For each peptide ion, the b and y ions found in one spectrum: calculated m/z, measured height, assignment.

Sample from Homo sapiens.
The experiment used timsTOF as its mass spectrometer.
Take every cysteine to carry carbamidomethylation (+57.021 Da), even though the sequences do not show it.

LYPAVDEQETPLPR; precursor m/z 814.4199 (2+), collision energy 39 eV
544.313   62 b5, 583.356   73 y5,
659.340   69 b6, 712.399   100 y6,
840.457   62 y7, 1084.527   64 y9,
1254.632   92 y11, 1351.685   83 y12

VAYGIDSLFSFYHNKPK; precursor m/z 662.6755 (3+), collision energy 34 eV
372.261   79 y3, 623.362   30 y5,
684.359   59 y11²⁺, 741.872   100 y12²⁺,
786.426   91 y6, 798.414   62 y13²⁺,
819.425   34 b8, 826.925   40 y14²⁺,
908.457   44 y15²⁺, 933.494   26 y7,
943.975   35 y16²⁺, 1020.526   30 y8,
1482.738   46 y12

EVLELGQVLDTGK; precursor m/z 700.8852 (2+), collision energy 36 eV
305.182   92 y3, 342.202   79 b3,
420.209   92 y4, 471.245   67 b4,
533.293   100 y5, 760.420   49 y7,
769.409   69 b7, 817.441   82 y8,
930.525   55 y9, 1059.568   44 y10,
1172.652   21 y11

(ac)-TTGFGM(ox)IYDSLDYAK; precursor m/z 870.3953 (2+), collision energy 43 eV
381.213   38 y3, 449.203   46 b4,
496.240   46 y4, 609.324   91 y5,
696.356   38 y6, 811.383   100 y7,
974.447   23 y8, 1087.531   66 y9